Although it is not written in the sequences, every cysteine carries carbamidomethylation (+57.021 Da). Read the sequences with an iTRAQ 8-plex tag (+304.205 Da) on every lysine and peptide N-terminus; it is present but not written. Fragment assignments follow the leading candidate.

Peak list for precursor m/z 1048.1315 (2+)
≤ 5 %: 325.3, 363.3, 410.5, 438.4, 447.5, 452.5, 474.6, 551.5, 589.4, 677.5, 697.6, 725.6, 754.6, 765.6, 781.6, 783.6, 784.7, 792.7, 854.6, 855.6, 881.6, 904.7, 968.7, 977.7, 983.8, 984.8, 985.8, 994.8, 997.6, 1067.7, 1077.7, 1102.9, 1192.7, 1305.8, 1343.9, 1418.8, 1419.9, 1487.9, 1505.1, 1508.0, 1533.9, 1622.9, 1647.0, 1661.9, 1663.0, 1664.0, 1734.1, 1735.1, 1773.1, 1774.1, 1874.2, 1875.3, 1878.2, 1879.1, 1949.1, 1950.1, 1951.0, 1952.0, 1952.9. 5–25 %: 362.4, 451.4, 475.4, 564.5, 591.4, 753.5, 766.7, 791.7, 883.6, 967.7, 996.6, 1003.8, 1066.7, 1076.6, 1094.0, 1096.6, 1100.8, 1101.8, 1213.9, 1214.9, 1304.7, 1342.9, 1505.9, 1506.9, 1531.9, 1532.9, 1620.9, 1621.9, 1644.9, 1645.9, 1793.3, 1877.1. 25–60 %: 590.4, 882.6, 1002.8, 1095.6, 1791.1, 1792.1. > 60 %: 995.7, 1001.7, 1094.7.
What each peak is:
451.4: y1
564.5: y2
677.5: y3
791.7: y4
904.7: y5
1001.7: y6
1100.8: y7
1213.9: y8
1342.9: y9
1505.9: y10
1620.9: y11
362.4: b1
475.4: b2
590.4: b3
882.6: b5
995.7: b6
1094.7: b7
1304.7: b9
1418.8: b10
1531.9: b11
1644.9: b12
983.8: y6-H2O
977.7: b6-H2O
1076.6: b7-H2O
447.5: a2
725.6: a4
854.6: a5
967.7: a6
1066.7: a7
753.5: b4 or y10^2
363.3: b1 13C
452.5: y1 13C
591.4: b3 13C
792.7: y4 13C
883.6: b5 13C
996.6: b6 13C
1002.8: y6 13C
1077.7: b7-H2O 13C
1095.6: b7 13C
1101.8: y7 13C
1214.9: y8 13C
1305.8: b9 13C
1343.9: y9 13C
1419.9: b10 13C
1506.9: y10 13C
1532.9: b11 13C
1621.9: y11 13C
1645.9: b12 13C
Matches:
- GIDYEIVPINLIK, probability 0.99
Chemical formula: C84[13C]14H163N21[15N]2O26
Theoretical neutral mass: 2094.2550 Da
Explained intensity: 78%
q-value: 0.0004
Protein match: Maleylacetoacetate isomerase (Gstz1, P57113)

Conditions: Sample: Rattus rattus. The sample: material: INS-1E insulinoma cells; strain: INS-1E. The sample was digested using trypsin. Mass spectrometer LTQ Orbitrap Velos, fragmentation CID. Expect fragment mass errors of up to 0.5 m/z.